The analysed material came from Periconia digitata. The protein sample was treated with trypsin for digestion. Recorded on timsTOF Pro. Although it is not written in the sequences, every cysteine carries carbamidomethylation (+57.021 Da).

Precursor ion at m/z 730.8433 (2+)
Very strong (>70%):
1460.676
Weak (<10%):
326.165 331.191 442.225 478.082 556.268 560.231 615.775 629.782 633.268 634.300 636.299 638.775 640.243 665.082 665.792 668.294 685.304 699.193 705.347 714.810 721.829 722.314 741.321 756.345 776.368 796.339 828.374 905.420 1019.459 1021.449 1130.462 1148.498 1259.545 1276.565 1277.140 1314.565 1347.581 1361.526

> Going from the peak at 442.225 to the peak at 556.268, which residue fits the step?
The two peaks differ by 114.043; this matches asparagine (N), residue mass 114.043.

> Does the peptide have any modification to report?
No, nothing to report.

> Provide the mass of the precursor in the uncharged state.
The expression (m/z − 1.00728) × 2 evaluates to 1459.672 Da.

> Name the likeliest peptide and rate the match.
1. IAQENEAASSEPSK (prob. 99%)

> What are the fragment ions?
331.191 y3; 442.225 b4; 556.268 b5; 629.782 y12-H2O++; 634.300 y6; 638.775 y12++; 665.792 y13-NH3++; 668.294 b6-NH3; 685.304 b6; 705.347 y7; 721.829 parent-H2O++; 722.314 parent-NH3++; 756.345 b7; 776.368 y8; 905.420 y9; 1019.459 y10; 1148.498 y11; 1259.545 y12-NH3; 1276.565 y12; 1314.565 b13; 1347.581 y13; 1460.676 parent